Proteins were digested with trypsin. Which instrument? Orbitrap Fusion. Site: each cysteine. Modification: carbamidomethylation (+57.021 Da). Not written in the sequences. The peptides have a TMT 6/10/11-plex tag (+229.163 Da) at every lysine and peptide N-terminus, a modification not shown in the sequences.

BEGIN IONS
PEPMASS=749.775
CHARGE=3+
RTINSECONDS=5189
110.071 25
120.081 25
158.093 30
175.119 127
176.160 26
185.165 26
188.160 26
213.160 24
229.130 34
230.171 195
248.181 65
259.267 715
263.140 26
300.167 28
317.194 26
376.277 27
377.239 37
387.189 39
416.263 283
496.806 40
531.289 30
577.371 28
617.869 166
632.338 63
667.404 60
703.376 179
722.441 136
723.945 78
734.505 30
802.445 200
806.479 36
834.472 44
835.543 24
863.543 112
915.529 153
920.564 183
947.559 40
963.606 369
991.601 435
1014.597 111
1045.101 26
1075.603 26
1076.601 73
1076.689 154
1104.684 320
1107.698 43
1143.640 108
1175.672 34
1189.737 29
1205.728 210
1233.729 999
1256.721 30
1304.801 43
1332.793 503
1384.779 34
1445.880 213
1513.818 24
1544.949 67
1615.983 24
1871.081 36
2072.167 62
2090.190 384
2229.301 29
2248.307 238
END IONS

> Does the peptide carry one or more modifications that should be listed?
No, none.

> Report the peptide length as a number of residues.
17 amino acid residues.

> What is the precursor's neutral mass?
Neutral mass: 2246.303 Da; formula: (m/z − 1.00728) × 3.

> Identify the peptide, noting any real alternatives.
{"FKEGAIEVLVATDVAAR": "confident, 99%"}

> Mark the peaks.
Imm-F = 120.081; y1-NH3 = 158.093; y1 = 175.119; internal-VL-CO = 185.165; internal-VL = 213.160; y2-NH3 = 229.130; cleaved tag = 230.171; y3-NH3 = 300.167; y3 = 317.194; b1 = 377.239; internal-VATD = 387.189; y4 = 416.263; y5 = 531.289; y6 = 632.338; y7 = 703.376; b2 = 734.505; y8 = 802.445; a3 = 835.543; b3 = 863.543; y9 = 915.529; b4 = 920.564; a5 = 963.606; b5 = 991.601; y10 = 1014.597; a6 = 1076.689; b6 = 1104.684; y11 = 1143.640; a7 = 1205.728; b7 = 1233.729; y12 = 1256.721; a8 = 1304.801; b8 = 1332.793; y14 = 1384.779; b9 = 1445.880; y15 = 1513.818; b10 = 1544.949; b11 = 1615.983; y16 = 1871.081

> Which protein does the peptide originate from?
DEAD-box ATP-dependent RNA helicase CshA (cshA, P96614), residues 287 to 303.